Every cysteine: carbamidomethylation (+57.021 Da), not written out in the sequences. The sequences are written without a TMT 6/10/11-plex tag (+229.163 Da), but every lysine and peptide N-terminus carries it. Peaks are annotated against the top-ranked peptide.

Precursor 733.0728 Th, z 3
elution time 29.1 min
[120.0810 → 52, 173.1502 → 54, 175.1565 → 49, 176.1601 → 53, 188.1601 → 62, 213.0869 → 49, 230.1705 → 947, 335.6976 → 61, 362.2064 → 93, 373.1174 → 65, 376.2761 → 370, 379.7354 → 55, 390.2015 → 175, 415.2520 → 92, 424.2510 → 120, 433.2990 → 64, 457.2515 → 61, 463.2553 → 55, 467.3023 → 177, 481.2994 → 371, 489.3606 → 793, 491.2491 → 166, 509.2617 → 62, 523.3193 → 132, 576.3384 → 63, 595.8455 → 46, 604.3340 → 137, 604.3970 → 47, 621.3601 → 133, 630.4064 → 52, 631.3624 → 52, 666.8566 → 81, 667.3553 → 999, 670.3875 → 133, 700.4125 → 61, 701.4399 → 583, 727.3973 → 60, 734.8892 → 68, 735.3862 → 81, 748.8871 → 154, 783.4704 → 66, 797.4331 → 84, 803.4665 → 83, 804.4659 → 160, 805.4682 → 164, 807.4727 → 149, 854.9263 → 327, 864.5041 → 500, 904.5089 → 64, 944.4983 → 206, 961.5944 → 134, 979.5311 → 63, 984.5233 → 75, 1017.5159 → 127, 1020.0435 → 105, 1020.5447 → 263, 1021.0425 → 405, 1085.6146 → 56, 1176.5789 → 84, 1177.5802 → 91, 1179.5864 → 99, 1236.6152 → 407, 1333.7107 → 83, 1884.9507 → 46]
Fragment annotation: internal-PD (213.0869); whole tag (230.1705); a_1 (362.2064); internal-PCD (373.1174); y_1 (376.2761); b_1 (390.2015); a_2 (463.2553); b_4^2+ (481.2994); y_2 (489.3606); b_2 (491.2491); a_3 (576.3384); b_3 (604.3340); b_7^2+ (667.3553); y_4 (701.4399); precursor-NH3^3+ (727.3973); b_8^2+ (748.8871); y_9^2+ (797.4331); b_10^2+ (854.9263); y_5 (864.5041); y_11^2+ (904.5089); b_4 (961.5944); y_6 (979.5311); y_8 (1236.6152); b_7 (1333.7107)
Leading candidate: CTLKPCDYPDIK - almost certain, 99%
Modified residues: only the fixed ones; Mass error: +3.4 ppm; Matched intensity: 63%; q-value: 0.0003; Stretches of unproven order: P5-C6, P9-D10

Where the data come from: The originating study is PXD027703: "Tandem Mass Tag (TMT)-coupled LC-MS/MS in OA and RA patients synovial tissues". Species of origin: Homo sapiens. Experimental condition: run type: fraction series; material: synovial tissue; mixed groups: rheumatoid arthritis pools and osteoarthritis pools; extract: high pH reversed-phase peptide fraction. Digestion was done with trypsin. Acquisition: HCD on Q Exactive.